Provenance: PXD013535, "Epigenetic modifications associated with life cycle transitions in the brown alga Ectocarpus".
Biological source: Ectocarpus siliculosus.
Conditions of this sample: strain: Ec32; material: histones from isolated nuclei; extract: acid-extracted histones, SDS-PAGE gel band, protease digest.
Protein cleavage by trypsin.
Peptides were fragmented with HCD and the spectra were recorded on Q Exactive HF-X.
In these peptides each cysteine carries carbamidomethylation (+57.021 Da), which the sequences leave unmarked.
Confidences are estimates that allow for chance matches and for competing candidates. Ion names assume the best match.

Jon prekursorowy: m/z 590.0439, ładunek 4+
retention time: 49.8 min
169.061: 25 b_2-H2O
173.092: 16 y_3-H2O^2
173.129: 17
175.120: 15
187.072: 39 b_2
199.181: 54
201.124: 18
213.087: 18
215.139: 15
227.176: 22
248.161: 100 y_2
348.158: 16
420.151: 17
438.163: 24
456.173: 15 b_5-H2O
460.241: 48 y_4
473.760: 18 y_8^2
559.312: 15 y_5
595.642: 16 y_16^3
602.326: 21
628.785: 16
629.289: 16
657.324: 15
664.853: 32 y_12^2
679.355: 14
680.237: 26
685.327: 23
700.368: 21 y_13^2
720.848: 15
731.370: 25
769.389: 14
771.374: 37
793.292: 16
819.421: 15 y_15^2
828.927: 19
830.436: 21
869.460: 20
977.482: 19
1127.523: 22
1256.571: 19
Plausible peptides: {"EGGETVFTHAPGIDHHLVPDTK": "90%"}
Modifications: none
Chemical formula: C104H157N29O34
Theoretical neutral mass: 2356.1448 Da
Error: +0.7 ppm
Intensity explained: 39%
Bonds covered: 9 of 21
Protein: Fe2OG dioxygenase domain-containing protein (Esi_0148_0058, D8LFE8)
Precursor neutral mass: 2356.146 Da
Residues whose order the peaks leave open: E1-G2, G3-V6, T8-H9, P11-D14, H15-L17, P19-D20, T21-K22